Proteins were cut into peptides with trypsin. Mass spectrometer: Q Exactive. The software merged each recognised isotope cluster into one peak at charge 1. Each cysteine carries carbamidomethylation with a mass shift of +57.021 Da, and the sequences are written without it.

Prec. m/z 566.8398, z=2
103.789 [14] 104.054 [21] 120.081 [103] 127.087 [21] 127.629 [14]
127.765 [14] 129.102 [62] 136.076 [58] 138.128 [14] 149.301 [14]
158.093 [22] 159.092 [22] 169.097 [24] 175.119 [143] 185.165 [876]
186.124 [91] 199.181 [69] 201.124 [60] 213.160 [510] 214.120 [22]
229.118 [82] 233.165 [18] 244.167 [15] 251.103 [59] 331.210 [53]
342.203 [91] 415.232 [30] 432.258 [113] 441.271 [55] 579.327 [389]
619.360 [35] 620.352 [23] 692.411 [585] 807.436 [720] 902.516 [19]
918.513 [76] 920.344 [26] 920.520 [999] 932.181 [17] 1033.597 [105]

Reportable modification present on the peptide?
No, nothing to report.

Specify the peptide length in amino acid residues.
10 residues long.

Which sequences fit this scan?
VLLDIFTGVR
How sure: firm

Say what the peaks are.
imm F	120.081
y1-NH3	158.093
y1	175.119
a2	185.165
internal-LD-CO	201.124
b2	213.160
internal-LD	229.118
y3	331.210
internal-LLD	342.203
y4-NH3	415.232
y4	432.258
b4	441.271
y5	579.327
y6	692.411
y7	807.436
y8-H2O	902.516
y8	920.520
y9	1033.597

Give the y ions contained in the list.
y1, y3, y4, y5, y6, y7, y8 and y9.

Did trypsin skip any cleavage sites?
Zero.